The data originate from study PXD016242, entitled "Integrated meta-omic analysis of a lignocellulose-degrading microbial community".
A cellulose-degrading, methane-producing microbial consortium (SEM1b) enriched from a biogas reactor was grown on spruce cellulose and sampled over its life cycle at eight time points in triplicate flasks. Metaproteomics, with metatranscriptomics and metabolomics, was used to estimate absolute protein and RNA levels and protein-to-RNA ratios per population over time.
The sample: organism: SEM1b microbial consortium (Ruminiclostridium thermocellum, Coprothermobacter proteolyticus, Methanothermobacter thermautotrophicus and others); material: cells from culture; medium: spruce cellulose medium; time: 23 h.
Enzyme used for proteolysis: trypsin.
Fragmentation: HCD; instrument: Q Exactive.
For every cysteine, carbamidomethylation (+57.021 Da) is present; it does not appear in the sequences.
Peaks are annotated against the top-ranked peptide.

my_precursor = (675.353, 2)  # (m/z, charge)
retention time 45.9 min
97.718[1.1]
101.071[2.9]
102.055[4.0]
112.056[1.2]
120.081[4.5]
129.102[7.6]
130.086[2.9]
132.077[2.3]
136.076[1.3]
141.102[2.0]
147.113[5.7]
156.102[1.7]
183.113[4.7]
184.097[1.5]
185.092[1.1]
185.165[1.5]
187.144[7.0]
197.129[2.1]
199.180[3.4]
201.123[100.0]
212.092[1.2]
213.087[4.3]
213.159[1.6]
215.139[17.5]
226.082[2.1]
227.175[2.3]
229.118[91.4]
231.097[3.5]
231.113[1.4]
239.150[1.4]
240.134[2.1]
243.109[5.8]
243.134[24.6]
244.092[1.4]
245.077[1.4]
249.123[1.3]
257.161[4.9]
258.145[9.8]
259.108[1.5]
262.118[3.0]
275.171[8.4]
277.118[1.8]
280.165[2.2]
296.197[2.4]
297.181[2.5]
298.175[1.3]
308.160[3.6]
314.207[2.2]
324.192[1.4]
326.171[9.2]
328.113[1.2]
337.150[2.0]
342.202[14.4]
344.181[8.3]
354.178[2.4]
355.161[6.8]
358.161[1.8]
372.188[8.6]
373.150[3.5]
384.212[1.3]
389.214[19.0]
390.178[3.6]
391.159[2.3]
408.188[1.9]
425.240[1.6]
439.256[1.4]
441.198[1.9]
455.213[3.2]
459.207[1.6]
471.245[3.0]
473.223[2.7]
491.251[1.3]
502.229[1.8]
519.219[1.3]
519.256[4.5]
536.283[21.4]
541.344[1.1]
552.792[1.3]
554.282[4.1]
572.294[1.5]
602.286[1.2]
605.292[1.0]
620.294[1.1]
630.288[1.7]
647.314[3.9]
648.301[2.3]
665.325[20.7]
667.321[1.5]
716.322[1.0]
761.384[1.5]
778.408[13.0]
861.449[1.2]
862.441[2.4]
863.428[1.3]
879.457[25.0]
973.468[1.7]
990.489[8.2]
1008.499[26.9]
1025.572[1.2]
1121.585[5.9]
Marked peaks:
mz,ion
101.071,Q immonium
102.055,E immonium
120.081,F immonium
129.102,y1-H2O
130.086,y1-NH3
147.113,y1
187.144,internal-TI-CO
197.129,internal-TI-H2O
199.180,internal-LI-CO
201.123,a2
213.087,internal-ET-H2O
215.139,internal-TI
227.175,internal-LI
229.118,b2
231.097,internal-ET
243.109,internal-NQ
243.134,internal-IE
249.123,internal-EF-CO
257.161,y2-H2O
258.145,y2-NH3
259.108,internal-EF-H2O
262.118,internal-FN
275.171,y2
277.118,internal-EF
314.207,a3
324.192,b3-H2O
326.171,internal-IET-H2O
342.202,b3
344.181,internal-IET
372.188,y3-NH3
373.150,internal-EFN-H2O
389.214,y3
390.178,internal-FNQ
391.159,internal-EFN
471.245,b4
473.223,internal-ETIE
491.251,internal-TIEF
519.219,internal-EFNQ
519.256,y4-NH3
536.283,y4
554.282,b5-H2O
572.294,b5
647.314,y5-H2O
648.301,y5-NH3
665.325,y5
761.384,y6-NH3
778.408,y6
861.449,y7-H2O
879.457,y7
990.489,y8-H2O
1008.499,y8
1121.585,y9
Leading candidate: DLIETIEFNQK
Certainty: high, 99%
Other possibilities: none
Chemical formula: C60H96N14O21
Calculated monoisotopic mass: 1348.6874 Da
Intensity explained: 86%
Protein: DUF1911 domain-containing protein (Cthe_2826, A3DJ96)
Organism: Acetivibrio thermocellus
Measured neutral mass: 1348.691 Da
Residues the ladder does not order: D1-L2